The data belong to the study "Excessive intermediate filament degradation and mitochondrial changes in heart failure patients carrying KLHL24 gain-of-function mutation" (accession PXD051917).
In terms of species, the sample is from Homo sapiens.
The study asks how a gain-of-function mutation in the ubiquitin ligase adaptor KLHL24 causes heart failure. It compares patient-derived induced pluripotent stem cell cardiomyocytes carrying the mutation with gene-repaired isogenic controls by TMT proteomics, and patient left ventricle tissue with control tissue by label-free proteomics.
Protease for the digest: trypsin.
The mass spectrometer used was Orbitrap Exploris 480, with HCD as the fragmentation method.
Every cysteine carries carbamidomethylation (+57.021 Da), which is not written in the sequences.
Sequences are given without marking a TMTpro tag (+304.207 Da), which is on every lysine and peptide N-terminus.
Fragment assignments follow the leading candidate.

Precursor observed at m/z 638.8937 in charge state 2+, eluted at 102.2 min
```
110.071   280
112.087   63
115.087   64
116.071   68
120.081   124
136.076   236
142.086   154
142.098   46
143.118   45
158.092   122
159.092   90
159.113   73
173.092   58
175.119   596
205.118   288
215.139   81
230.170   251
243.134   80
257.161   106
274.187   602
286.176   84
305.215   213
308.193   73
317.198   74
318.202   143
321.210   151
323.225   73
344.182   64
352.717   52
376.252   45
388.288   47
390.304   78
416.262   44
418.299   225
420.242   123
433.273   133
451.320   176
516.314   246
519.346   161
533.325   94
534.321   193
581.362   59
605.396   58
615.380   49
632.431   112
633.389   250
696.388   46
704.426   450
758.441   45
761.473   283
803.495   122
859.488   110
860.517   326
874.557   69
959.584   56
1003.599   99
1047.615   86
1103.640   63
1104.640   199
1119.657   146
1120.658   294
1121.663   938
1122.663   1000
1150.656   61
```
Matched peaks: Imm-R-NH3 (112.087), y1-NH3 (158.092), y1 (175.119), y2-NH3 (257.161), y2 (274.187), whole tag (305.215), int(TIE) (344.182), a1 (390.304), b1 (418.299), y4 (516.314), b2 (519.346), b3 (632.431), y6 (758.441), b4 (761.473), y7 (859.488), b5 (874.557), b6 (1003.599)
Proposed peptide: LTIELEVR
Conf.: firm
PTMs: only the fixed ones | Monoisotopic mass: 1275.7723 Da | Error: +0.4 ppm | From protein: Laminin subunit alpha-2 (LAMA2, P24043) | Location: 2787-2794 | Protein's organism: Homo sapiens | Measured neutral mass: 1275.773 Da | Order not shown by the fragments: none